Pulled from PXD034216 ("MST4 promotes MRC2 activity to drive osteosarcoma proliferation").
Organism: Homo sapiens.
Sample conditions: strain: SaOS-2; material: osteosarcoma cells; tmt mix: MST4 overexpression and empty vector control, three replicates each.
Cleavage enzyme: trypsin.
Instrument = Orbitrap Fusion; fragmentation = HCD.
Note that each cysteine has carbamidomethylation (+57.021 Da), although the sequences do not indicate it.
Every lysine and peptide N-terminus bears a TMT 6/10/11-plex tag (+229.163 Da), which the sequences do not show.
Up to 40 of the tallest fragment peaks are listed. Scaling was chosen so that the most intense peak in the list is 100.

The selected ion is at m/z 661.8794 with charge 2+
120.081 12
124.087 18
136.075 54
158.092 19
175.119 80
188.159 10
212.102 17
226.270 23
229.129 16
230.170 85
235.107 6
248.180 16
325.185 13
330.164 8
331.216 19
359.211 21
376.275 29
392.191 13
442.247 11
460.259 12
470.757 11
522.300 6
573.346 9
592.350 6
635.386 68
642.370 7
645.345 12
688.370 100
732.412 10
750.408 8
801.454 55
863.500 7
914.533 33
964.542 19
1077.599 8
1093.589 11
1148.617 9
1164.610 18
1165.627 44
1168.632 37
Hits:
  ETLDILYAR (high)
Modified residues: only the fixed ones
Chemical formula: C57[13C]4H100N13[15N]O18
Calculated mass: 1321.7445 Da
Precursor mass error: -0.2 ppm
Matched intensity: 68%
Cleavages seen: 8 of 8
Stretches of unproven order: none
Fragment matches: 175.119 = y1, 522.300 = y4, 635.386 = y5, 750.408 = y6, 863.500 = y7, 964.542 = y8, 359.211 = b1, 460.259 = b2, 573.346 = b3, 688.370 = b4, 801.454 = b5, 914.533 = b6, 1077.599 = b7, 158.092 = y1-NH3, 229.129 = y2-NH3, 392.191 = y3-NH3, 442.247 = b2-H2O, 331.216 = a1, 235.107 = internal-YA, 330.164 = internal-TLD, 136.075 = imm Y, 230.170 = tag ion